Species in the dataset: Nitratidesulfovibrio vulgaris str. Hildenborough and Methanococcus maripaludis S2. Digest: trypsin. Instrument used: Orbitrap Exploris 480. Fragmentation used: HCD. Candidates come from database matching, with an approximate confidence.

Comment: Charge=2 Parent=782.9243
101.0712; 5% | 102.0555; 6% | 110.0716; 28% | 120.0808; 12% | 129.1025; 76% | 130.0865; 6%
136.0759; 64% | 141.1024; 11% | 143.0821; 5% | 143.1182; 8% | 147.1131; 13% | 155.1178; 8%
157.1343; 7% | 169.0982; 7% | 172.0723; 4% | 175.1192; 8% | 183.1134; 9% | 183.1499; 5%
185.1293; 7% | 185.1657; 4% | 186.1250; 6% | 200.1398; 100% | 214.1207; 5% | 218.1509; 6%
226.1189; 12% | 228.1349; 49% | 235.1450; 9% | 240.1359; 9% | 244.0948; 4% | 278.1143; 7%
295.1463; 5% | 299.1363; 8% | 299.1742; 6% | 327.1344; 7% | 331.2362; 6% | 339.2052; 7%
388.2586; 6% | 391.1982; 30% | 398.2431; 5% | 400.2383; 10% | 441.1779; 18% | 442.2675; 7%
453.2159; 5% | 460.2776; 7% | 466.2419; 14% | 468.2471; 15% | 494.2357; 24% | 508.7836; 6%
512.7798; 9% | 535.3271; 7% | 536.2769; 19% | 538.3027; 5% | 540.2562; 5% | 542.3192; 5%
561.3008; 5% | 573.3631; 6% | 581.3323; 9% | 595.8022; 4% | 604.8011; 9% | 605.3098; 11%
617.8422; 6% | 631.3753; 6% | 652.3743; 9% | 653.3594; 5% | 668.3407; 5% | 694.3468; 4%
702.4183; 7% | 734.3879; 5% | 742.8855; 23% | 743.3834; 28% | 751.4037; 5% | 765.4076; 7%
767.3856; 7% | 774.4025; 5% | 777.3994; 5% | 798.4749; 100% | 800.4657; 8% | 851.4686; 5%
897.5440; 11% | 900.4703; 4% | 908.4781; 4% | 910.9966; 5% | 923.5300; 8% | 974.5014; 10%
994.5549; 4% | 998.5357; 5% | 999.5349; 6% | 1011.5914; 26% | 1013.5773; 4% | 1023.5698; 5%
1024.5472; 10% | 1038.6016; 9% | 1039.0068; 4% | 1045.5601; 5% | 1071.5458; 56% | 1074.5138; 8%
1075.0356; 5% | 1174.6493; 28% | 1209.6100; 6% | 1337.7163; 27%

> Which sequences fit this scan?
NIYYNVPQIELAK [confident, 99%]

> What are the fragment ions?
798.4749 → y7
200.1398 → a2
129.1025 → y1-H2O
136.0759 → Y immonium
228.1349 → b2
391.1982 → b3
1174.6493 → y10
1337.7163 → y11
1011.5914 → y9
441.1779 → int. YYN
468.2471 → int. PQIE
147.1131 → y1
897.5440 → y8
581.3323 → int. PQIEL
339.2052 → int. PQI
442.2675 → y4-H2O
460.2776 → y4
102.0555 → E immonium
130.0865 → y1-NH3
573.3631 → y5
218.1509 → y2
331.2362 → y3
774.4025 → p-NH3++
101.0712 → Q immonium
994.5549 → y9-NH3